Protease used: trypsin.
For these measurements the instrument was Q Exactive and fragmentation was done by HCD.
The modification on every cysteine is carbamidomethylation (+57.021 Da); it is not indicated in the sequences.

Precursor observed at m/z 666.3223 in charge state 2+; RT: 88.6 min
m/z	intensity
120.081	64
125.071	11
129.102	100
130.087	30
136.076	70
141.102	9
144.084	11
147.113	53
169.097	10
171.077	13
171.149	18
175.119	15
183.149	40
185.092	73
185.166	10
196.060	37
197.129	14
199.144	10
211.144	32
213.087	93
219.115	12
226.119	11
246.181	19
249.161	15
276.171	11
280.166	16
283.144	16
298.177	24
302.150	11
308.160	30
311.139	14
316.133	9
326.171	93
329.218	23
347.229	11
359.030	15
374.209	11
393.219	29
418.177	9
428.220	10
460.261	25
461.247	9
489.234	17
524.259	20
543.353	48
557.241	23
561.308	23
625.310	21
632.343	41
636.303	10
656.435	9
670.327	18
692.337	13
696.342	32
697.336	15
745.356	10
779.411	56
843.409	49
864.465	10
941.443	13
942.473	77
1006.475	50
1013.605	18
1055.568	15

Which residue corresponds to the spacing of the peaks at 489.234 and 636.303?
A gap of 147.069 fits phenylalanine (F), residue mass 147.068.

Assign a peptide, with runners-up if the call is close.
{"DPIYFATMM(+15.99)VK": "85%", "DPIYFATM(+15.99)MVK": "10%"}
The site of the modification is ambiguous.

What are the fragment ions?
120.081: immonium F
129.102: y1-H2O
130.087: y1-NH3
136.076: immonium Y
147.113: y1
183.149: internal PI-CO
185.092: a2
211.144: internal PI
213.087: b2
219.115: internal FA
246.181: y2
283.144: internal YF-CO
298.177: a3
308.160: b3-H2O
311.139: internal YF
326.171: b3
329.218: y3-CH4SO
374.209: internal PIY
393.219: y3
460.261: y4-CH4SO
489.234: b4
524.259: y4
561.308: y5-CH4SO
625.310: y5
632.343: y6-CH4SO
636.303: b5
696.342: y6
779.411: y7-CH4SO
843.409: y7
942.473: y8-CH4SO
1006.475: y8